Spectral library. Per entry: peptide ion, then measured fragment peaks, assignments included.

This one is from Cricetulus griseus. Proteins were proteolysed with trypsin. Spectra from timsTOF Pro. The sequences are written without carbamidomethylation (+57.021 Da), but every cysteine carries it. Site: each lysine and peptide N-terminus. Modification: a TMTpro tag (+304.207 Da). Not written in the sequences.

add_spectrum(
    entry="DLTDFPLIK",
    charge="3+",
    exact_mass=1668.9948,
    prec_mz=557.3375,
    ms2=[(103.056,101),(110.073,60),(120.082,788,"immonium F"),(122.090,21),(136.077,227),(175.089,26),(179.172,19),(182.062,15),(183.147,69),(188.650,22),(194.128,15),(199.184,13),(204.070,14),(230.175,13),(235.110,42),(237.110,34),(251.250,710),(255.250,827),(257.133,13),(257.256,979),(261.272,1000),(263.278,872),(267.290,790),(269.162,13),(285.142,39),(312.143,14),(317.171,42),(321.188,28),(331.136,29),(339.136,19),(345.272,36),(351.320,26),(363.218,12),(366.194,19),(367.120,10),(373.183,23),(376.284,12),(377.716,11),(388.287,12),(403.278,13),(404.279,43),(420.242,156,"b1"),(445.304,13),(450.311,20),(451.321,198,"y1"),(475.319,23),(521.214,13),(523.364,12),(533.319,23,"b2"),(539.347,21),(546.287,12),(549.341,11),(551.281,23),(553.348,13),(564.403,226,"y2"),(567.349,37),(570.221,17),(574.389,10),(581.333,21),(592.361,16),(615.362,11),(616.362,116,"b3-18"),(618.357,39),(620.376,12),(622.338,12),(630.380,12),(634.376,43,"b3"),(637.425,17),(645.375,21),(650.379,44),(653.353,14),(666.407,12),(668.386,28),(671.351,10),(672.476,12),(677.487,135,"y3"),(678.414,21),(681.348,24),(696.391,182),(703.385,30),(706.400,15),(721.440,17),(739.436,22),(741.434,12),(746.470,11),(748.396,14),(749.397,838,"b4"),(766.262,12),(767.428,188),(774.535,43,"y4"),(863.494,12),(865.532,22),(868.482,76),(887.485,13),(896.466,82,"b5"),(957.890,14),(967.552,15),(1067.662,53)]
)
ID confidence: high, 99%

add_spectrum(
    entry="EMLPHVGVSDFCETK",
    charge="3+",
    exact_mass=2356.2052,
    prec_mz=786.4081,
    ms2=[(110.072,222,"immonium H"),(120.081,141,"immonium F"),(162.104,48),(166.062,143),(174.096,37),(203.064,18),(207.126,88),(231.120,31),(235.119,70),(251.249,663),(253.243,580),(257.258,578),(259.263,679),(261.272,683),(265.284,749),(311.213,47),(325.157,15),(341.262,26),(349.164,40),(353.177,43),(371.256,16),(373.212,23),(381.242,17),(383.199,19),(391.212,16),(397.150,17),(431.210,18),(439.198,15),(442.256,28),(451.315,45,"y1"),(501.608,18),(506.240,24),(520.261,27),(536.292,31),(552.369,98,"y2"),(562.352,15),(565.298,178,"b2"),(648.354,16),(648.842,28),(649.377,27),(677.378,69),(678.380,561,"b3"),(681.408,96,"y3"),(685.879,54),(687.349,17),(700.801,19),(716.907,18),(734.715,16),(755.380,61),(759.422,33),(771.401,20),(775.434,64,"b4"),(780.407,21,"p-18(3+)"),(788.422,77),(800.536,16),(826.429,16),(840.419,58,"y12(2+)"),(841.430,139,"y4"),(847.529,26),(850.429,16),(867.414,114),(884.490,95,"a5"),(886.501,19),(888.468,15),(889.416,32),(903.427,31,"b13(2+)"),(907.398,20),(912.492,336,"b5"),(940.450,15),(983.559,17),(988.518,88,"y5"),(1068.582,275,"b7"),(1084.570,14),(1089.563,19),(1092.046,34),(1101.051,22),(1102.554,14),(1103.545,32,"y6"),(1139.643,98),(1167.645,80,"b8"),(1189.556,17),(1190.561,53,"y7"),(1236.640,22),(1254.706,83),(1290.645,15),(1346.651,69,"y9"),(1349.655,23),(1350.705,35),(1369.747,173),(1516.834,66),(1571.879,52),(1906.878,36,"b14"),(2129.033,20),(2185.090,17),(2195.073,72),(2197.172,27),(2199.088,138),(2202.087,199),(2339.205,148),(2357.206,1000,"p")]
)
ID confidence: high, 99%

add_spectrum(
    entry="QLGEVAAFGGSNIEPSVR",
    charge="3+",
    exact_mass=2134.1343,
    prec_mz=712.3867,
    ms2=[(102.056,32,"immonium E"),(120.082,667,"immonium F"),(141.099,45),(145.061,43,"GS internal"),(158.093,99,"y1-17"),(175.120,160,"y1"),(187.076,103),(191.119,21),(201.106,15),(202.083,56,"SN internal"),(205.100,88),(209.096,26),(217.099,20),(229.112,99),(253.107,45),(253.244,240),(255.250,298),(259.263,341),(261.270,302),(265.284,312),(283.190,51),(305.216,14,"intact tag"),(309.215,48),(313.179,113),(317.217,172),(333.155,114,"AFGG internal"),(339.085,66),(341.215,43),(365.218,41),(367.140,59),(369.175,82),(393.246,13),(399.276,39),(405.275,18,"a1"),(433.272,176,"b1"),(441.244,84,"y4-17"),(451.268,11),(451.766,14),(455.262,16),(458.271,246,"y4"),(463.200,27),(499.188,15),(513.233,23),(518.359,13,"a2"),(546.356,161,"b2"),(569.305,28,"y5-18"),(587.314,156,"y5"),(597.299,18),(599.271,18),(603.378,190,"b3"),(700.400,93,"y6"),(704.422,113,"a4"),(731.420,42),(732.419,1000,"b4"),(795.484,12),(797.410,17,"y7-17"),(803.492,63,"a5"),(814.441,113,"y7"),(831.487,389,"b5"),(884.487,17),(901.521,158),(916.492,10),(941.469,17,"y9-17"),(958.493,144,"y9"),(973.563,118,"b7"),(998.496,38,"y10-17"),(1015.517,361,"y10"),(1162.587,105,"y11"),(1233.628,51,"y12"),(1419.748,17)]
)
ID confidence: high, 99%